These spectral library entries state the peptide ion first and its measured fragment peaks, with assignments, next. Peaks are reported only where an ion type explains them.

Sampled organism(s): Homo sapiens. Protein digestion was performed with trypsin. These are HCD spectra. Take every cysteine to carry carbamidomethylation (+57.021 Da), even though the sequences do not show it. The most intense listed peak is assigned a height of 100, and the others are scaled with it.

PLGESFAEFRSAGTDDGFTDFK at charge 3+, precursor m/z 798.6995
102.0554 10 E immonium
120.0810 32 F immonium
129.1025 29 y1-H2O
130.0864 15 y1-NH3
147.1129 32 y1
183.1494 100 a2
211.1443 34 b2
230.1122 5 internal AGT
235.1067 5 internal SF
263.1025 6 internal DF
268.1656 13 b3
294.1814 51 y2
369.2167 5 a4
397.2091 14 b4
409.2095 7 y3
510.2581 7 y4
714.3464 14 y6
782.3593 12 y14++
793.0297 6 p-NH3+++
829.3718 8 y7
882.3943 11 y16++
955.9319 12 y17++
999.4504 24 y18++
1063.9796 6 y19++
1064.4783 12 y19++ 13C
1083.4740 7 y20-H2O++
1092.4790 61 y20++
1149.0236 19 y21++
Reliability: almost certain

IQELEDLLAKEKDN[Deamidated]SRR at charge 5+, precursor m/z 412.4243
102.0552 62 E immonium
157.1333 9 internal LA-CO
175.1189 15 y1
185.1288 8 internal LA
201.1234 32 internal DL-CO
209.6295 100 y3++
225.1230 14 b2-NH3
229.1178 18 internal DL
242.1497 44 b2
245.0759 7 internal ED
258.1077 12 internal QE
267.1429 61 y4++
345.1838 13 y8+++
354.1656 7 b3-NH3
368.8632 50 y9+++
371.1923 70 b3
388.7039 9 y6++
406.5578 92 y10+++
418.2533 8 y3
444.2570 38 y11+++
453.2263 30 y7++
482.5949 66 y12+++
484.2761 26 b4
517.2726 27 y8++
525.6096 21 y13+++
533.2765 14 y4
543.7891 7 y9-H2O++
544.2812 9 y9-NH3++
552.7913 49 y9++
596.2947 9 b5-NH3
609.3348 21 y10++
728.3430 11 b6
Reliability: almost certain